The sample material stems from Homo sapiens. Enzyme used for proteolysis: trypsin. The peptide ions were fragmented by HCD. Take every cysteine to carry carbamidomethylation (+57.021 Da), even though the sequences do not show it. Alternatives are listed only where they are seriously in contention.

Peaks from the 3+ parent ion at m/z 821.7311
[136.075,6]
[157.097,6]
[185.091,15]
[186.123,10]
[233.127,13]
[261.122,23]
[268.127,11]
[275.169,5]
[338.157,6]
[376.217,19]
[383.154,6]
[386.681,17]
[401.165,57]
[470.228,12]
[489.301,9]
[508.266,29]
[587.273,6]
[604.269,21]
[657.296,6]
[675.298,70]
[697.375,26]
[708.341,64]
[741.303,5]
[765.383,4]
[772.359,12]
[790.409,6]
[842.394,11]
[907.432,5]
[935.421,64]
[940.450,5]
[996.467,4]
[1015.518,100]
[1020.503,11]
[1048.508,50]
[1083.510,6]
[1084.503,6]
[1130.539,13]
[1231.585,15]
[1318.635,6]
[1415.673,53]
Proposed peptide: PASGYQAPYIPSTDPQDWLTQK
Reliability: secure
Mods: none | Formula: C112H163N27O36 | Calculated mass: 2462.1754 Da | Mass error: -1.6 ppm | Backbone bonds with an ion: 13 of 21 | Protein: Nuclear receptor coactivator 4 (NCOA4, Q13772) | Protein's organism: Homo sapiens | Order not shown by the fragments: P1-Q6, P15-Q16, D17-W18, Q21-K22
Peak assignments:
- 136.075: immonium Y
- 157.097: internal-PS-CO
- 185.091: internal-PS
- 233.127: internal-PY-CO
- 261.122: internal-PY
- 275.169: y2
- 376.217: y3
- 401.165: internal-PSTD
- 489.301: y4
- 508.266: y8^2
- 604.269: b6
- 657.296: b7-H2O
- 675.298: b7
- 708.341: y12^2
- 772.359: b8
- 790.409: y6
- 907.432: a9
- 935.421: b9
- 1015.518: y8
- 1048.508: b10
- 1130.539: y9
- 1231.585: y10
- 1318.635: y11
- 1415.673: y12